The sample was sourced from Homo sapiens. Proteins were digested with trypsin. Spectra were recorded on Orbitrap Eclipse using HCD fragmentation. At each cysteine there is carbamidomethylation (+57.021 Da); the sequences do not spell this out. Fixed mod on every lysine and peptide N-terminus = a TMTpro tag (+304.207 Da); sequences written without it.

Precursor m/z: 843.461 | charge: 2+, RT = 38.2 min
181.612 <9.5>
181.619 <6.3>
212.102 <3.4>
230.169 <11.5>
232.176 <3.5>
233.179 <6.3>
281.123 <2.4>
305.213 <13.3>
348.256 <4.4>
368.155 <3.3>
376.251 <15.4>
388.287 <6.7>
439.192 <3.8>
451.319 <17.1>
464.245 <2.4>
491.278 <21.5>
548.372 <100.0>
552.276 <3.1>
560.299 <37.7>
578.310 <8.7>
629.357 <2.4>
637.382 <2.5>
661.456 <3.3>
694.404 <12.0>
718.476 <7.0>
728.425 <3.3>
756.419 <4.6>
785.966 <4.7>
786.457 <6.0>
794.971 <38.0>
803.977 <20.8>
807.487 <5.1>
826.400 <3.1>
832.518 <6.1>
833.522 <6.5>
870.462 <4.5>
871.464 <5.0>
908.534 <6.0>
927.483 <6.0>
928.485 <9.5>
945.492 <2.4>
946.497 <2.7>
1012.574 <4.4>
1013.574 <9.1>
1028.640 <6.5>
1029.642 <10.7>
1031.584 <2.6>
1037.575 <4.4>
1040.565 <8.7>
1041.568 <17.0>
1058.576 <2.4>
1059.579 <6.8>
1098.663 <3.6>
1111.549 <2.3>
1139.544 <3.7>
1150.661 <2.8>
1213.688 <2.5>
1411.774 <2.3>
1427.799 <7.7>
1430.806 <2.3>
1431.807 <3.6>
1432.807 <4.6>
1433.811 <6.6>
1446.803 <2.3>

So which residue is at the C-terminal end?
Lysine (K).

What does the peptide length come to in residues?
10 residues.

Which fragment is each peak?
451.319: y1 | 548.372: y2 | 661.456: y3 | 718.476: y4 | 832.518: y5 | 1028.640: y7 | 376.251: b1 | 491.278: b2 | 560.299: b3-H3PO4 | 756.419: b5-H3PO4 | 870.462: b6-H3PO4 | 927.483: b7-H3PO4 | 1040.565: b8-H3PO4 | 348.256: a1 | 305.213: whole tag | 833.522: y5 M+1 | 871.464: b6-H3PO4 M+1

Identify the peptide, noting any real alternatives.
{"ADS[Phospho]PVNGLPK": 0.99}

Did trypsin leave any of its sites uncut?
There are none.

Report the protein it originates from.
Cyclin-L2 (CCNL2, Q96S94), residues 367 to 376.

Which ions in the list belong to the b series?
b1 and b2.

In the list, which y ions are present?
y1, y2, y3, y4, y5 and y7.